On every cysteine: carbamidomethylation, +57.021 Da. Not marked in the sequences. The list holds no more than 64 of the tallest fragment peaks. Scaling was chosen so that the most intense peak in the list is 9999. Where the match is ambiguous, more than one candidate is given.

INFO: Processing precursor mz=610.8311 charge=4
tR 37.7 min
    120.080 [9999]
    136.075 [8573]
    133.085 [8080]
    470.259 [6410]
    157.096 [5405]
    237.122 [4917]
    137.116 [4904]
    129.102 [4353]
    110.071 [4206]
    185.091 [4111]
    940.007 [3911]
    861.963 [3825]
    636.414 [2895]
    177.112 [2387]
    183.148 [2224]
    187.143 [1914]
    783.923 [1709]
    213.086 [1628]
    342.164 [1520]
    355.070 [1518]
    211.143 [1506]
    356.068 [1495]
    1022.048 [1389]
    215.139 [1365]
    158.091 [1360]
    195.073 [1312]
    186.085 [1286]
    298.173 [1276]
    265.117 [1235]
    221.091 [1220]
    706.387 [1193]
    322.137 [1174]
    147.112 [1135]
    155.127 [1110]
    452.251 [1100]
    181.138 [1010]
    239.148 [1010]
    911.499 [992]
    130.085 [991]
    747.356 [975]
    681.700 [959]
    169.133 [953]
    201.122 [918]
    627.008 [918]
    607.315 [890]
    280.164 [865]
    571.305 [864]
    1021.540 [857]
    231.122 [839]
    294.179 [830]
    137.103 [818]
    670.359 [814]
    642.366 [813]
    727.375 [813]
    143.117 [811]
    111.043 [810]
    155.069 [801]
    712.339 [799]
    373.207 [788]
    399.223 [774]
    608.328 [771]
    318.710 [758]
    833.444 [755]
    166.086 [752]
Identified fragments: y1 +K = 147.112; y3 +PE = 373.207; y4 +P = 470.259; y5 +H = 607.315; y11++ = 670.359; y12++ +N = 727.375; y13++ +L = 783.923; y14++ +V = 833.444; y15++ +G = 861.963; y16++ +V = 911.499; y17++ +G = 940.007; y17+++ = 627.008; y18++ +Y = 1021.540; b2 +SP = 185.091; b3 +L = 298.173; b4 +T = 399.223; y1-H2O = 129.102; y1-NH3 = 130.085; y4-H2O = 452.251; b3-H2O = 280.164; a2 = 157.096; internal-TYG = 322.137; H immonium = 110.071; Y immonium = 136.075; y18++ isotope = 1022.048
Interpretation: SPLTYGVGVLNRYVEGKHPPEK
Match probability: 0.99
Formula: C111H174N30O32; Intensity explained: 45%; Backbone bonds with an ion: 14 of 21; Protein match: Heat shock 70 kDa protein 12A (HSPA12A, O43301); Residues the ladder does not order: S1-P2, R12-K17, P20-E21

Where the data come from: The biological source of the sample is Homo sapiens. For these spectra the fragmentation method was HCD.